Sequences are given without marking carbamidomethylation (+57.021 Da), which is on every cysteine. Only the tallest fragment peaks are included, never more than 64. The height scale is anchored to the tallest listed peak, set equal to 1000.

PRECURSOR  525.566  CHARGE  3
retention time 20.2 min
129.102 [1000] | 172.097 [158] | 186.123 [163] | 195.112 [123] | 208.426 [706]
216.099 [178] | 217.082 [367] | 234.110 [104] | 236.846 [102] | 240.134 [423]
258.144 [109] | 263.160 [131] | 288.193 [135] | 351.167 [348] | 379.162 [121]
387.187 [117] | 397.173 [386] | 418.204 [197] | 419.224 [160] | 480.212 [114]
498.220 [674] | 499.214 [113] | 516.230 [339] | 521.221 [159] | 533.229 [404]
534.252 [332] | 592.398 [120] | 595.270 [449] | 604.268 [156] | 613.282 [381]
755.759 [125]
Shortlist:
#1 EKEEPPSDEDGKQS [very strong, 99%]
Modifications: none | Elemental formula: C63H99N17O30 | Theoretical neutral mass: 1573.6744 Da | Matched intensity: 53% | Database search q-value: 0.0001 | Protein: Hydrolase (RAM_06310, A0A9R0NSD6) | Protein positions: 444-457 | Measured neutral mass: 1573.676 Da
Identified fragments: 234.11: y2 +QS; 419.22: y4 +GK; 534.25: y5 +D; 258.14: b2 +EK; 387.19: b3 +E; 516.23: b4 +E; 613.28: b5 +P; 521.22: b9²⁺; 216.10: y2-H2O; 217.08: y2-NH3; 240.13: b2-H2O; 498.22: b4-H2O; 595.27: b5-H2O; 186.12: internal GK; 195.11: internal PP; 397.17: internal PPSD

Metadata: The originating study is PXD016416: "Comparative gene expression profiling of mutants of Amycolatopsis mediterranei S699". Organism: Amycolatopsis mediterranei S699. Experimental condition: material: cells. The protease here was trypsin. Instrument: Q Exactive.